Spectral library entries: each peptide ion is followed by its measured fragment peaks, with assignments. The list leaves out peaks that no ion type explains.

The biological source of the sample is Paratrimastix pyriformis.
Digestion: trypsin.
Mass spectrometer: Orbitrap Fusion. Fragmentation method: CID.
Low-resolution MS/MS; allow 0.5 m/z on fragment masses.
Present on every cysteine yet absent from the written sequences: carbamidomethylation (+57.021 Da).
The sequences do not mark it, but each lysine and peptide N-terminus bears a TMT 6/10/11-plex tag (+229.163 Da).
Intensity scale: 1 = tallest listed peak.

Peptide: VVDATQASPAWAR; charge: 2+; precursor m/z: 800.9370
301.40 | 0.13 [a1]
329.36 | 0.18 [b1]
400.33 | 0.03 [a2]
414.35 | 0.03 [y3-H2O]
428.32 | 0.11 [b2]
432.21 | 0.02 [y3]
543.31 | 0.85 [b3]
544.38 | 0.04 [b3 13C]
600.31 | 0.12 [y5]
614.38 | 0.09 [b4]
687.33 | 0.12 [y6]
715.41 | 0.11 [b5]
758.45 | 0.11 [y7]
792.08 | 0.27 [prec-H2O 2+]
825.65 | 0.02 [b6-H2O]
843.48 | 0.10 [b6]
886.52 | 0.11 [y8]
914.63 | 0.12 [b7]
983.75 | 0.06 [b8-H2O]
987.60 | 0.11 [y9]
1001.70 | 0.20 [b8]
1040.70 | 0.02 [y10-H2O]
1058.71 | 1.00 [y10]
1156.62 | 0.03 [y11-NH3]
1169.83 | 0.08 [b10]
1173.73 | 0.26 [y11]
1174.64 | 0.03 [y11 13C]
1272.87 | 0.37 [y12]
1355.81 | 0.02 [b11]
1426.82 | 0.07 [b12]
Certainty: 99%

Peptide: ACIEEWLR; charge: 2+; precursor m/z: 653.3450
271.18 | 0.07 [y2-NH3]
301.31 | 0.10 [b1]
457.32 | 0.06 [y3-NH3]
461.29 | 0.11 [b2]
474.38 | 0.56 [y3]
546.23 | 0.07 [a3]
574.22 | 0.15 [b3]
585.35 | 0.06 [y4-H2O]
586.26 | 0.06 [y4-NH3]
603.27 | 0.44 [y4]
644.55 | 0.34 [prec-H2O 2+]
703.28 | 0.46 [b4]
732.44 | 0.08 [y5]
832.46 | 1.00 [b5]
845.50 | 0.10 [y6]
1005.57 | 0.21 [y7]
1018.47 | 0.36 [b6]
1019.27 | 0.04 [b6 13C]
1131.66 | 0.30 [b7]
Certainty: 99%

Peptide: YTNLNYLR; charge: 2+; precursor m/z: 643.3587
271.27 | 0.09 [y2-NH3]
288.26 | 0.04 [y2]
365.24 | 0.14 [a1]
393.32 | 0.27 [b1]
434.26 | 0.09 [y3-NH3]
451.23 | 0.08 [y3]
466.29 | 0.03 [a2]
494.28 | 0.13 [b2]
548.27 | 0.10 [y4-NH3]
565.28 | 0.09 [y4]
590.28 | 0.03 [b3-H2O]
608.32 | 0.38 [b3]
609.27 | 0.04 [b3 13C]
634.61 | 1.00 [prec-H2O 2+]
678.38 | 0.10 [y5]
721.38 | 0.30 [b4]
722.56 | 0.03 [b4 13C]
775.37 | 0.04 [y6-NH3]
792.44 | 0.17 [y6]
807.50 | 0.04 [a5]
817.40 | 0.03 [b5-H2O]
835.55 | 0.90 [b5]
875.55 | 0.03 [y7-H2O]
876.54 | 0.03 [y7-NH3]
893.63 | 0.66 [y7]
970.60 | 0.10 [a6]
981.48 | 0.04 [b6-NH3]
998.72 | 0.74 [b6]
1083.67 | 0.06 [a7]
1094.73 | 0.04 [b7-NH3]
1111.69 | 0.57 [b7]
1112.58 | 0.10 [b7 13C]
Certainty: 99%

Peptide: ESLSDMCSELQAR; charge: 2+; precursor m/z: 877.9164
331.33 | 0.08 [a1]
359.34 | 0.19 [b1]
360.36 | 0.04 [b1 13C]
418.19 | 0.04 [a2]
487.33 | 0.18 [y4]
488.34 | 0.07 [y4 13C]
531.34 | 0.08 [a3]
559.26 | 0.17 [b3]
560.28 | 0.05 [b3 13C]
616.42 | 0.05 [y5]
646.31 | 0.11 [b4]
647.39 | 0.05 [b4 13C]
703.28 | 0.07 [y6]
743.34 | 0.06 [b5-H2O]
761.42 | 1.00 [b5]
762.48 | 0.48 [b5 13C]
846.39 | 0.05 [y7-NH3]
863.41 | 0.16 [y7]
892.45 | 0.09 [b6]
994.47 | 0.68 [y8]
1052.49 | 0.09 [b7]
1092.54 | 0.04 [y9-NH3]
1109.53 | 0.08 [y9]
1139.50 | 0.03 [b8]
1196.57 | 0.16 [y10]
1268.67 | 0.17 [b9]
1309.71 | 0.05 [y11]
1381.73 | 0.05 [b10]
1396.68 | 0.14 [y12]
1580.80 | 0.04 [b12]
Certainty: 99%

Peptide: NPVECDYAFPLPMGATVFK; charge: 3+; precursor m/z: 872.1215
376.35 | 0.06 [y1]
377.28 | 0.02 [y1 13C]
523.34 | 0.56 [y2]
524.38 | 0.16 [y2 13C]
540.52 | 0.34 [b3]
554.41 | 0.10 [b7 2+]
589.90 | 0.24 [b8 2+]
622.44 | 0.08 [y3]
623.49 | 0.02 [y3 13C]
636.61 | 0.06 [y10-H2O 2+]
645.86 | 0.25 [y10 2+]
663.61 | 0.19 [b9 2+]
669.34 | 0.04 [b4]
711.97 | 0.08 [b10 2+]
719.16 | 0.17 [y11 2+]
723.44 | 0.07 [y4]
724.55 | 0.02 [y4 13C]
768.58 | 0.07 [b11 2+]
851.69 | 0.09 [y6]
852.63 | 0.03 [y6 13C]
944.48 | 0.06 [b6]
945.49 | 0.02 [b6 13C]
946.72 | 0.08 [b15 2+]
988.29 | 0.05 [b16-H2O 2+]
1038.07 | 1.00 [y16 2+]
1046.98 | 0.15 [b17 2+]
1079.67 | 0.15 [y8]
1107.60 | 0.03 [b7]
1178.67 | 0.14 [b8]
1179.74 | 0.12 [b8 13C]
1289.92 | 0.13 [y10]
1290.93 | 0.12 [y10 13C]
1325.75 | 0.27 [b9]
1326.72 | 0.22 [b9 13C]
1535.95 | 0.11 [b11]
1536.86 | 0.11 [b11 13C]
Certainty: 99%